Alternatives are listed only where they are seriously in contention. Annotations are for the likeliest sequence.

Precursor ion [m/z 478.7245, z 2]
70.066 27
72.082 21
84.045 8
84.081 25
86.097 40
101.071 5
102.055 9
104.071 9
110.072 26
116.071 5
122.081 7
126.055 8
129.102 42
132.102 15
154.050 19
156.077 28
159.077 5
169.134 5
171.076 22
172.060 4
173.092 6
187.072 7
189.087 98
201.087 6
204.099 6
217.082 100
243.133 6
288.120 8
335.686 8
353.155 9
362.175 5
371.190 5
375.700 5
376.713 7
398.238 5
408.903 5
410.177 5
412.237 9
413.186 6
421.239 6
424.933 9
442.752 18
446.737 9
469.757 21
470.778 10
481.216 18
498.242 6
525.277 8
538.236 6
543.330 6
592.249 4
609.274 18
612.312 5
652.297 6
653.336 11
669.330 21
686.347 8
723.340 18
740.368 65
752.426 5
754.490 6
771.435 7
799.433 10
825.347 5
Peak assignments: 132.102: y1+ +L, 525.277: y4+ +HQQ, 612.312: y5+ +S, 669.330: y6+ +G, 740.368: y7+ +A, 217.082: b2+ +SE, 288.120: b3+ +A, 825.347: b8+, 243.133: y2-NH3+, 371.190: y3-NH3+, 723.340: y7-NH3+, 362.175: y7-NH3++, 189.087: a2+, 173.092: internal EA-CO, 201.087: internal EA, 353.155: internal SHQ, 410.177: internal GSHQ, 481.216: internal SHQQ, 84.045: immonium E-H2O, 86.097: immonium L/I, 101.071: immonium Q, 102.055: immonium E, 110.072: immonium H
Best candidate: SEAGSHQQL (almost certain)
Mods: none | Calculated mass: 955.4359 Da | Share of listed intensity explained: 52% | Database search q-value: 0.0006 | Measured neutral mass: 955.434 Da | Order taken from the database: S1-E2, H6-Q8

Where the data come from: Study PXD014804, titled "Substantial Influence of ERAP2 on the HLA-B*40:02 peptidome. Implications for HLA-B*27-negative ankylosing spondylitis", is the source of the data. Source organism: Homo sapiens. The sample: strain: HMy2.C1R transfected with HLA-B*40:02; material: B lymphoblastoid cells; extract: HLA class I-bound peptides (W6/32 immunoaffinity, acid elution). No protease step here; the peptides were measured undigested. Instrument: Q Exactive (fragmentation by HCD).